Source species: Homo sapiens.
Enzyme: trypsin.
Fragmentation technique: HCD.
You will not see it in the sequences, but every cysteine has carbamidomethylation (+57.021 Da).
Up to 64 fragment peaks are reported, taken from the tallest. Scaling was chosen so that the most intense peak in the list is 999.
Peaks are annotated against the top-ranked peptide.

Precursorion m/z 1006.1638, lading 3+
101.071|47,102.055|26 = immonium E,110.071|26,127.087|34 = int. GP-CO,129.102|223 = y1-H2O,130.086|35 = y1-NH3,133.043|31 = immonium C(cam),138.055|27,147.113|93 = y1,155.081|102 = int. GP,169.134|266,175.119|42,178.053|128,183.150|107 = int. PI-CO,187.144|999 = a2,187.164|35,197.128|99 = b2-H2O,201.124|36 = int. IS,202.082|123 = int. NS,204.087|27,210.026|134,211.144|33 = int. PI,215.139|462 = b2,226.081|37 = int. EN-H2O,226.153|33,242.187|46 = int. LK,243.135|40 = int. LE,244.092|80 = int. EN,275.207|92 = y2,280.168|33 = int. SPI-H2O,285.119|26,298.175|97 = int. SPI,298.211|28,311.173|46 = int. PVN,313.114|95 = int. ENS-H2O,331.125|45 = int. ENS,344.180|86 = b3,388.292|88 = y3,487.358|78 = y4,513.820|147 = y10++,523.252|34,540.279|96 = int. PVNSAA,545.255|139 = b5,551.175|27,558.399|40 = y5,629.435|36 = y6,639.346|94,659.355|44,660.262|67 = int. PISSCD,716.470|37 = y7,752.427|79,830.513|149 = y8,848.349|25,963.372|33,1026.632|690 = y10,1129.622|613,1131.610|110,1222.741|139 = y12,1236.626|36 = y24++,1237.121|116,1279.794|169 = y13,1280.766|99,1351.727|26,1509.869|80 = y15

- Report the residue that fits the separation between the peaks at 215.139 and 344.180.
  The step is 129.041; glutamate (E) has residue mass 129.043 and matches it.

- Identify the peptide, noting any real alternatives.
  TLENSPISSCDTSDTEGPVPVNSAAVLKK [99%]

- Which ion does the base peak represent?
  m/z: 187.144 | Ion: a2 | Description: the first 2 residues (TL), charge 1+, minus CO

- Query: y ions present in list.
  y1, y2, y3, y4, y5, y6, y7, y8, y10, y12, y13, y15 and y24.

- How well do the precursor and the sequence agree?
  Referenced to the computed m/z of 1006.1642, the error is -0.4 ppm.